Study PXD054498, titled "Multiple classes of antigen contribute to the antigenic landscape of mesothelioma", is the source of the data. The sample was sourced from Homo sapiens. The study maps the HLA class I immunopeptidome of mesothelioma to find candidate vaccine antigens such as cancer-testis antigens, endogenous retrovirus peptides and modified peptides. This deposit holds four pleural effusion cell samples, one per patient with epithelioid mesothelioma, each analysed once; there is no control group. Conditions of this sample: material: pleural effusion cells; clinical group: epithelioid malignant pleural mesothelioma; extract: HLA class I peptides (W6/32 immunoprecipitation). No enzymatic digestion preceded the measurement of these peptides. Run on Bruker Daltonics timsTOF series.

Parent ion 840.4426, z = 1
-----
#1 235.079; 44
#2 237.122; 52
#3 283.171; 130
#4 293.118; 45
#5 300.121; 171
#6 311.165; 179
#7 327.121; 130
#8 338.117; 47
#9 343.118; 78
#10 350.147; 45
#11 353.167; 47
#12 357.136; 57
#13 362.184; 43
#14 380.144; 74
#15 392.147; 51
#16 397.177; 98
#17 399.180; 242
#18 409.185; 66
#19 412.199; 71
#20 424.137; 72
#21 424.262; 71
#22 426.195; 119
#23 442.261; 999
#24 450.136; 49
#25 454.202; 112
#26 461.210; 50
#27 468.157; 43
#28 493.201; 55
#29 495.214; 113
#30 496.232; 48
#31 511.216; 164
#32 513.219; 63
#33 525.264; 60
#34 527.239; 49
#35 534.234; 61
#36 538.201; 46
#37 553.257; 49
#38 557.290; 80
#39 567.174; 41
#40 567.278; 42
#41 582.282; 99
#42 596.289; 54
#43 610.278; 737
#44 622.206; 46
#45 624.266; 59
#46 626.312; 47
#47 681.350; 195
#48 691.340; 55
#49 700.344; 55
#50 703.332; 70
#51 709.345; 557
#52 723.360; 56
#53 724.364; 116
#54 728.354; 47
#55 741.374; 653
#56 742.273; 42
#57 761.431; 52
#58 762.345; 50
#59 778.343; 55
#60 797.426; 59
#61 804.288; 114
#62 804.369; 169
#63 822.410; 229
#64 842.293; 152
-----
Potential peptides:
- VPSDPGGVL | 99%
Modifications: none | Chemical formula: C37H61N9O13 | Precursor mass error: -4.2 ppm | Matched intensity: 57% | Backbone bonds with an ion: 7 of 8 | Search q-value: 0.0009 | Organism: Homo sapiens | Neutral mass: 839.435 Da | Residues the ladder does not order: P2-S3
Peak identities: 300.121 (internal-PSD) | 311.165 (internal-PGGV) | 357.136 (internal-SDPG) | 399.180 (b_4) | 442.261 (y_5) | 496.232 (b_5) | 511.216 (internal-PSDPGG) | 525.264 (a_6) | 553.257 (b_6) | 557.290 (y_6) | 582.282 (a_7) | 610.278 (b_7) | 626.312 (y_7-H2O) | 681.350 (a_8) | 691.340 (b_8-H2O) | 709.345 (b_8) | 723.360 (y_8-H2O) | 741.374 (y_8)